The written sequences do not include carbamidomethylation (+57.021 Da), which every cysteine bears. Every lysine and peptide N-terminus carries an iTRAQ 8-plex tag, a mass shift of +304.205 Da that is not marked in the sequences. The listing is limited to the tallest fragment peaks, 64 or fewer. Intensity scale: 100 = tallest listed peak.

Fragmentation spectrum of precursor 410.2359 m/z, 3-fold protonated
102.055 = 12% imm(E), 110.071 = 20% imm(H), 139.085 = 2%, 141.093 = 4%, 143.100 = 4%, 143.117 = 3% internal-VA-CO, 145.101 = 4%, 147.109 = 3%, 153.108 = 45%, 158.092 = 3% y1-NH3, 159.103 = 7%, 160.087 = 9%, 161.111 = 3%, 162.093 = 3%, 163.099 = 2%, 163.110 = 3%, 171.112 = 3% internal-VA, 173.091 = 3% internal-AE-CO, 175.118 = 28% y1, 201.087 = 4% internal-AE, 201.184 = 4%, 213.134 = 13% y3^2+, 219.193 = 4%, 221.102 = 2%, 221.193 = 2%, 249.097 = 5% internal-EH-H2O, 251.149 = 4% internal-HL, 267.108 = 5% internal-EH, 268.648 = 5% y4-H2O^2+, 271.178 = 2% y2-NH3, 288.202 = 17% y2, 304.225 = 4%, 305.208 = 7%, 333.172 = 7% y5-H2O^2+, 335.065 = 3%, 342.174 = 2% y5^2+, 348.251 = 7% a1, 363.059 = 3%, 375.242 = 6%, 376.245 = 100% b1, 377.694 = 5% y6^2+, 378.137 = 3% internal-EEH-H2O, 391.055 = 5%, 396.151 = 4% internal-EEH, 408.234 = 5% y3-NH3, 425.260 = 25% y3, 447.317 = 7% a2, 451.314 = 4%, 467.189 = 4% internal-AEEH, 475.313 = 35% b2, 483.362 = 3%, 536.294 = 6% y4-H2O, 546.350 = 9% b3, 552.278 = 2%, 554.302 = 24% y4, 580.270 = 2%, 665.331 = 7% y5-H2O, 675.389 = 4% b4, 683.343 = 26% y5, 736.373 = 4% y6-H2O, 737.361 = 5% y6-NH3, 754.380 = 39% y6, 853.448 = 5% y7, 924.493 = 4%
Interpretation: AVAEEHLR, very strong, 99%
Molecular formula: C46[13C]7H89N16[15N]O16
Explained intensity: 76%
Bond coverage: 7 of 7
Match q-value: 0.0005
Organism: Phaeodactylum tricornutum
Stretches of unproven order: none

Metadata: Organism(s): Phaeodactylum tricornutum. Sample conditions: material: cells. Enzymatic digestion was performed using trypsin. The measurements were made on LTQ Orbitrap Velos.